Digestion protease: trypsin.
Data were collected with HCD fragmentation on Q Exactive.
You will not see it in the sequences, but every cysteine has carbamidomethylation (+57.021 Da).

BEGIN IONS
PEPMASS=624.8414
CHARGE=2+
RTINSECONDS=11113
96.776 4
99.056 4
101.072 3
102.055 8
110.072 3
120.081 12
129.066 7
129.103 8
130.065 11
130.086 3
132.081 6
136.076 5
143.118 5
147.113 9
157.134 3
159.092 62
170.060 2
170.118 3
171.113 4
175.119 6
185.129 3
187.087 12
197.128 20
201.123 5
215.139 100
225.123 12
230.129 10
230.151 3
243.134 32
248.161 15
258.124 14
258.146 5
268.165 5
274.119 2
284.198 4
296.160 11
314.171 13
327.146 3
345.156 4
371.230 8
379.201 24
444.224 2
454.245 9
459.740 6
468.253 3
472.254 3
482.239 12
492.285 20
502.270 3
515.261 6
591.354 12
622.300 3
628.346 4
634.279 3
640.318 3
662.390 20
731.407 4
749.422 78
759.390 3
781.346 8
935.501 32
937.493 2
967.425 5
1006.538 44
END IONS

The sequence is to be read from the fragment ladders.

The precursor ion (m/z 624.8414, charge 2+) has a neutral mass of 1247.668 Da.

The y series is read from the C-terminus and starts from water plus a proton (19.018):
y1 147.113: +128.095 = K
y2 248.161: +101.048 = T
y3 379.201: +131.040 = M
y4 492.285: +113.084 = L/I
y5 591.354: +99.069 = V
y6 662.390: +71.036 = A
y7 749.422: +87.032 = S
y8 935.501: +186.079 = W
y9 1006.538: +71.037 = A
Gap from the last y ion to MH+: 242.14 = a gap (could be E + L/I, or K + N, in either order)

Reading from the N-terminal end, the b series starts at a proton (1.007):
b2 243.134: +242.127 = a gap (could be E + L/I, or K + N, in either order)
b3 314.171: +71.037 = A

Result: (242.127 Da)AWSAVLMTK, incomplete where a mass is shown. Leu and Ile weigh the same, so both are written L.

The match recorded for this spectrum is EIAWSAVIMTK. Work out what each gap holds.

EI accounts for the 242.127 gap (calc. 242.127).
Total: 1247.658 Da calculated, 1247.668 Da from the precursor.

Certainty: 99%
Labelled peaks: a2 (215.139), y7 (749.422), immonium W (159.092), y9 (1006.538), b2 (243.134), y8 (935.501), y3 (379.201), y6 (662.390), y4 (492.285), y2 (248.161), int. AW (258.124), b3 (314.171), b2-H2O (225.123), b4-H2O (482.239), y5 (591.354), b3-H2O (296.160), int. AW-CO (230.129), y1 (147.113), a1 (102.055), int. SAVI (371.230), y1-H2O (129.103), y8-NH3++ (459.740), int. AV-CO (143.118), int. SAV (258.146), y7-H2O (731.407), int. AVI (284.198), int. AV (171.113), int. AWS (345.156), y1-NH3 (130.086), y8++ (468.253), int. IA-CO (157.134), int. IA (185.129), y2-H2O (230.151), int. AWS-H2O (327.146), int. WSAV (444.224), int. WS (274.119)